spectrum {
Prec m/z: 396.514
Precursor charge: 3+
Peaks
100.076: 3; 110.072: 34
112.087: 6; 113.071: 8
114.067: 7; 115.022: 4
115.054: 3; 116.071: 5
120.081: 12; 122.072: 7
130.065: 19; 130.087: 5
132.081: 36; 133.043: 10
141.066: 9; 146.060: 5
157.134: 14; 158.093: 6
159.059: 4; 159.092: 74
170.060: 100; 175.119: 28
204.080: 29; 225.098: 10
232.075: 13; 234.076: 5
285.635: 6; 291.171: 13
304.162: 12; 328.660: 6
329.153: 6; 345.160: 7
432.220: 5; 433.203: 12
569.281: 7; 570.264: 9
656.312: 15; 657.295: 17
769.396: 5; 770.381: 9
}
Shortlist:
#1 WC(+57.02)ALSHQ(+0.98)ER (95%)
Modifications: carbamidomethylation on C2 and deamidation on Q7
Molecular formula: C50H74N16O16S
Matched intensity: 40%
Backbone bonds with an ion: 6 of 8
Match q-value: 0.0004
Measured neutral mass: 1186.520 Da
Order not fixed by the main ion series: W1-A3
Peaks accounted for: 175.119 y1; 304.162 y2; 433.203 y3; 570.264 y4; 285.635 y4^2; 657.295 y5; 329.153 y5^2; 770.381 y6; 158.093 y1-NH3; 345.160 internal C(+57.02)AL; 110.072 immonium H; 112.087 immonium R-NH3; 133.043 immonium C(cam); 159.092 immonium W

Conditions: Sample origin: Rattus norvegicus. Protein cleavage by trypsin.